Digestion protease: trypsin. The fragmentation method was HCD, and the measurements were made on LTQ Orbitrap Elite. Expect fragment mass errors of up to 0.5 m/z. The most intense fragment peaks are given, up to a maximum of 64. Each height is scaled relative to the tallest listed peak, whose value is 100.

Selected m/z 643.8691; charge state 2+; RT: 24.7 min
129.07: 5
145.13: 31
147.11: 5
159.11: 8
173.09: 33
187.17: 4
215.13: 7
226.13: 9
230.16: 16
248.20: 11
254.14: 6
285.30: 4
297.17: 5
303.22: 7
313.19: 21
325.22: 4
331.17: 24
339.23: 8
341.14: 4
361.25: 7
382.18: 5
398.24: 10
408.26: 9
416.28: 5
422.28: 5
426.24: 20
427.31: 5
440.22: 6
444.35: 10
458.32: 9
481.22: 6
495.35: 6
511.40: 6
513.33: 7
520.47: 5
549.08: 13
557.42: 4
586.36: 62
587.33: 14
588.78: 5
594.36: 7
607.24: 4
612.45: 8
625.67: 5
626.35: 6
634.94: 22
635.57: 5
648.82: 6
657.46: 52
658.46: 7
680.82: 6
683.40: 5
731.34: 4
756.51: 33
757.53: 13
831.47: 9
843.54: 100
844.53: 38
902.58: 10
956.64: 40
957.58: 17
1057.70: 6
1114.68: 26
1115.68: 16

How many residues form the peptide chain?
13 residues.

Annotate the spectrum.
| m/z | ion |
|---|---|
| 147.11 | y1 |
| 248.20 | y2 |
| 361.25 | y3 |
| 586.36 | y5 |
| 657.46 | y6 |
| 756.51 | y7 |
| 843.54 | y8 |
| 422.28 | y8++ |
| 956.64 | y9 |
| 1057.70 | y10 |
| 1114.68 | y11 |
| 173.09 | b2 |
| 230.16 | b3 |
| 331.17 | b4 |
| 444.35 | b5 |
| 129.07 | y1-H2O |
| 549.08 | y11-H2O++ |
| 313.19 | b4-H2O |
| 426.24 | b5-H2O |
| 513.33 | b6-H2O |
| 612.45 | b7-H2O |
| 683.40 | b8-H2O |
| 145.13 | a2 |
| 303.22 | a4 |
| 416.28 | a5 |
| 634.94 | precursor-H2O++ |
| 587.33 | y5 isotope |
| 658.46 | y6 isotope |
| 757.53 | y7 isotope |
| 844.53 | y8 isotope |
| 957.58 | y9 isotope |
| 1115.68 | y11 isotope |

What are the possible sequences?
- TAGTLSVAPQITK (high, 99%)